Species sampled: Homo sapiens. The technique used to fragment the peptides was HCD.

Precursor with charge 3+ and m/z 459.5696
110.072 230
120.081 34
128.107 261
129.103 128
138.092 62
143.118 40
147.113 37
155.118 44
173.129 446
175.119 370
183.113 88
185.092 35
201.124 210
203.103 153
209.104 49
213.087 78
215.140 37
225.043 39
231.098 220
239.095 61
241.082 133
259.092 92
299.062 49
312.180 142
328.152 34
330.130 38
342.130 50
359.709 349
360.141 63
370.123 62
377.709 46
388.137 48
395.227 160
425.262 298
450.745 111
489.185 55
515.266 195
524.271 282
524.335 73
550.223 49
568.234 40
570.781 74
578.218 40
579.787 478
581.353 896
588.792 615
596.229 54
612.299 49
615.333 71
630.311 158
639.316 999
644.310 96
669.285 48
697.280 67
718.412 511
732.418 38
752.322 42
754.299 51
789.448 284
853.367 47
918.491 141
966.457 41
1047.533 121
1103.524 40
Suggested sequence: VTQ[+0.9840]EEAHGVLHR (almost certain)
Modified residues: deamidation on Q3
Formula: C58H93N19O20
Monoisotopic mass: 1375.6844 Da
Mass error: +1.8 ppm
Backbone bonds with an ion: 11 of 11
Species: Homo sapiens
Stretches of unproven order: none
Peak assignments: 110.072 = H immonium, 173.129 = a2, 175.119 = y1, 183.113 = b2-18, 201.124 = b2, 203.103 = TQ[+0.9840]-28 internal, 209.104 = AH internal, 213.087 = TQ[+0.9840]-18 internal, 231.098 = TQ[+0.9840] internal, 241.082 = Q[+0.9840]E-18 internal, 259.092 = Q[+0.9840]E internal, 312.180 = y2, 330.130 = EEA internal, 342.130 = TQ[+0.9840]E-18 internal, 359.709 = y6^2, 360.141 = TQ[+0.9840]E internal, 370.123 = Q[+0.9840]EE-18 internal, 388.137 = Q[+0.9840]EE internal, 395.227 = y7^2, 425.262 = y3, 450.745 = y8-18^2, 489.185 = TQ[+0.9840]EE internal, 515.266 = y9-18^2, 524.271 = y9^2, 524.335 = y4, 579.787 = y10-18^2, 581.353 = y5, 588.792 = y10^2, 630.311 = y11-18^2, 639.316 = y11^2, 718.412 = y6, 789.448 = y7, 853.367 = b8, 918.491 = y8, 1047.533 = y9